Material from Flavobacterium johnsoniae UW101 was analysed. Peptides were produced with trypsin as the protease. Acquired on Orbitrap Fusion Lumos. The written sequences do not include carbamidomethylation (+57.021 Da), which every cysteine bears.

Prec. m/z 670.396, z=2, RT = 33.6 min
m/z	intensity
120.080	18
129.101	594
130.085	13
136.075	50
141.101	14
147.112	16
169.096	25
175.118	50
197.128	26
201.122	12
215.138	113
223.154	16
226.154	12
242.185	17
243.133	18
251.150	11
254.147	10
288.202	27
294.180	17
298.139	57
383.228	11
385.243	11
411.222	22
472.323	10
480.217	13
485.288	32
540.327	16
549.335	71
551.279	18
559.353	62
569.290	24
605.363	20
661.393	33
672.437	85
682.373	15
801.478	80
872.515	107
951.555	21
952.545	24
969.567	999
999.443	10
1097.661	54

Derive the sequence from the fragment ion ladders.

The 2+ precursor ion, m/z 670.396, has neutral mass 1338.777 Da.

The y series goes from the C-terminus, and its starting value is water plus a proton (19.018):
y1 175.118: +156.100 = R
y2 288.202: +113.084 = L/I
y4 472.323: +184.121 = maybe A + L/I; order not shown
y5 559.353: +87.030 = S
y6 672.437: +113.084 = L/I
y7 801.478: +129.041 = E
y8 872.515: +71.037 = A
y9 969.567: +97.052 = P
y10 1097.661: +128.094 = K
From: last y ion; to: whole peptide (MH+); difference: 242.12 = maybe E + L/I, or K + N; order not shown

The steps fix [242.12]KPAELS[184.121]LR, where a mass stands for residues that they leave open. Read L as L or I.

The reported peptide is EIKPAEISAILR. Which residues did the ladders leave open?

- EI: calculated 242.127, observed 242.12
- AI: calculated 184.121, observed 184.121
Whole peptide: calculated 1338.787 Da, measured 1338.777.

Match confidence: 0.99
Ions assigned: 969.567: y(9); 215.138: a(2); 872.515: y(8); 672.437: y(6); 801.478: y(7); 549.335: y(10)^2; 559.353: y(5); 298.139: PAE internal; 1097.661: y(10); 175.118: y(1); 661.393: precursor-H2O^2; 485.288: y(9)^2; 288.202: y(2); 169.096: PA internal; 569.290: PAEISA internal; 952.545: y(9)-NH3; 411.222: PAEI internal; 951.555: y(9)-H2O; 243.133: b(2); 242.185: IK internal; 540.327: y(10)-H2O^2; 141.101: PA-CO internal; 226.154: KP internal; 201.122: IS internal; 385.243: ISAI internal; 472.323: y(4)